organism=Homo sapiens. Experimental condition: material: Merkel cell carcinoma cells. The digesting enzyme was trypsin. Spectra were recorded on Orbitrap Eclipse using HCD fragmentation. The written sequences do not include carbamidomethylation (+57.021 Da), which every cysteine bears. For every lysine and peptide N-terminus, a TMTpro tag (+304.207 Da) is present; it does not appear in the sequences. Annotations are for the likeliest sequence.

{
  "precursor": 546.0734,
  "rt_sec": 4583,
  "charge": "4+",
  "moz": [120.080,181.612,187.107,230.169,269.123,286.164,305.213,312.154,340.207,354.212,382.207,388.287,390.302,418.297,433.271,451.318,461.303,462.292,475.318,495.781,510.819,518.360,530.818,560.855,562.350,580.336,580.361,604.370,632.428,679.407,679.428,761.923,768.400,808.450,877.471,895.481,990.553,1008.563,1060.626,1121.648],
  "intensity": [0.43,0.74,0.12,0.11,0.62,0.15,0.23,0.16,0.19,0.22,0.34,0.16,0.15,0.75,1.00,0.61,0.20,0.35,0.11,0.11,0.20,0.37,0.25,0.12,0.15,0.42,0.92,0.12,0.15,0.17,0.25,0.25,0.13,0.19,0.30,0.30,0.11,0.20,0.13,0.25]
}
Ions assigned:
y1: 451.32
y2: 580.36
y3: 679.43
y7: 1060.63
y7(2+): 530.82
b1: 433.27
b2: 580.34
b3: 679.41
b4: 808.45
b5: 895.48
b6: 1008.56
b7: 1121.65
y2-H2O: 562.35
b5-H2O: 877.47
b6-H2O: 990.55
int. PGN: 269.12
int. LPGN: 382.21
imm. F: 120.08
intact tag: 305.21
Possible sequences:
1) QFVESLLPGNLVEK: very high, 99%
Modifications: only the fixed ones
Theoretical neutral mass: 2180.2702 Da
Error: -2.6 ppm
Source protein: DnaJ homolog subfamily C member 16 (DNAJC16, Q9Y2G8)
Location: 240-253
Observed mass: 2180.264 Da
Order not shown by the fragments: P8-L11